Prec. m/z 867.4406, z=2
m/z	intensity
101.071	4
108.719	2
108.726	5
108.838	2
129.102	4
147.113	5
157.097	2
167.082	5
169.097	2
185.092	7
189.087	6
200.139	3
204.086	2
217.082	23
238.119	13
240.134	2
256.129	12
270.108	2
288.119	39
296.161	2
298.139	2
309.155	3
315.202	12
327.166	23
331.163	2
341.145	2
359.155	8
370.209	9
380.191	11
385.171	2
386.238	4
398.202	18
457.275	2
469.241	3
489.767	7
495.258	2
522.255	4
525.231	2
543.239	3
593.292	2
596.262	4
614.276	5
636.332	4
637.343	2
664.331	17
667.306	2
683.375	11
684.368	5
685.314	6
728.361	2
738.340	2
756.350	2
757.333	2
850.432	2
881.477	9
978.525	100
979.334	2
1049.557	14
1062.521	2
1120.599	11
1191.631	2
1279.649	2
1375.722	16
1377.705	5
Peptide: SEAAPSAAAPPTPEAAPAK [confident]
Molecular formula: C75H120N20O27
Calculated monoisotopic mass: 1732.8632 Da
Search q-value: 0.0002
From protein: isoamylase (D9Q98_001187, A0A9D4TZE6)
Taxon: Chlorella vulgaris
Observed mass: 1732.867 Da
Order not shown by the fragments: S1-E2, P5-S6, P11-T12, P13-E14, P17-A18
Fragment matches: 978.525 [y10], 288.119 [b3], 217.082 [b2], 327.166 [int(AAPS)], 398.202 [int(PSAAA)], 1375.722 [y15], 1049.557 [y11], 238.119 [int(APS-H2O)], 256.129 [int(APS)], 315.202 [y3], 683.375 [y7], 1120.599 [y12], 881.477 [y9], 359.155 [b4], 489.767 [y10++], 185.092 [int(PS)], 189.087 [a2], 685.314 [b8], 614.276 [b7], 147.113 [y1], 167.082 [int(PS-H2O)], 596.262 [b7-H2O], 386.238 [y4], 129.102 [y1-H2O], 522.255 [int(PPTPE)], 543.239 [b6], 200.139 [y2-H2O], 1191.631 [y13], 457.275 [y5], 296.161 [int(PPT)], 667.306 [b8-H2O], 593.292 [int(PPTPEA)], 298.139 [int(PEA)], 270.108 [b3-H2O], 525.231 [b6-H2O], 756.350 [b9], 341.145 [b4-H2O], 738.340 [b9-H2O], 157.097 [int(PS-CO)], 331.163 [a4], 495.258 [int(PSAAAP)], 728.361 [a9], 169.097 [int(AP)], 240.134 [int(AAP)]

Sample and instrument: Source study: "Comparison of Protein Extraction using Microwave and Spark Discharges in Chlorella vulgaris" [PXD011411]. The sample material stems from Chlorella vulgaris. The sample: material: whole cells; treatment: spark discharge; extract: pellet; time: directly processed. The digesting enzyme was trypsin. Fragment spectra were generated by HCD and measured on Q Exactive.